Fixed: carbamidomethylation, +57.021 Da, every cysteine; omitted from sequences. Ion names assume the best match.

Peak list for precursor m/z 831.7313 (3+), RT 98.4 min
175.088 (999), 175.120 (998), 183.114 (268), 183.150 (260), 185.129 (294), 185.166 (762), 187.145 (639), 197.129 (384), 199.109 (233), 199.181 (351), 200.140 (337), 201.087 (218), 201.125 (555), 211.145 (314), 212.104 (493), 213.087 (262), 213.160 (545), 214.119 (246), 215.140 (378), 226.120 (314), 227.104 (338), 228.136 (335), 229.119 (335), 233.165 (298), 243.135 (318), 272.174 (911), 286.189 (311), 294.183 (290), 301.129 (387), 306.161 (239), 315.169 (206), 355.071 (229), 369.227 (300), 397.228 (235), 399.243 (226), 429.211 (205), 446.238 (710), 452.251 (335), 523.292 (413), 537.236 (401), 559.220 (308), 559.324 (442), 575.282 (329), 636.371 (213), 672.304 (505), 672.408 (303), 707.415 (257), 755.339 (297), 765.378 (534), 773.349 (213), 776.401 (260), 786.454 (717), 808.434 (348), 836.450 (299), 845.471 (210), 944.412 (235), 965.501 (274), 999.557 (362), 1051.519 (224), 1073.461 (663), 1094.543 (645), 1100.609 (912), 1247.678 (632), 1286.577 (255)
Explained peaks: {"y3^2": 183.114, "y2": 294.183, "b2": 301.129, "y4": 452.251, "y5": 523.292, "b9^2": 537.236, "b4": 559.220, "y6": 636.371, "b5": 672.304, "y7": 707.415, "b6-H2O": 755.339, "b6": 773.349, "y8": 836.450, "b8": 944.412, "y9": 965.501, "b9": 1073.461, "y10": 1094.543, "b11": 1286.577}
Rank 1: HYEEITGNEVNIEEEAIASAFK
P(correct): 0.99
Alternative assignments: nothing close
Modifications: none
Chemical formula: C109H165N27O40
Monoisotopic mass: 2492.1707 Da
Share of listed intensity explained: 25%
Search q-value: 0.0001
Residues whose order the peaks leave open: H1-Y2, G7-N8, V10-N11, F21-K22

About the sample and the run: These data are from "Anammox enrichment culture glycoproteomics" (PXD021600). Species in the dataset: Candidatus Kuenenia stuttgartensis and Candidatus Brocadia sapporoensis. Experimental condition: material: enrichment culture biomass. enzyme=trypsin. Precursors were fragmented using HCD; instrument: Q Exactive.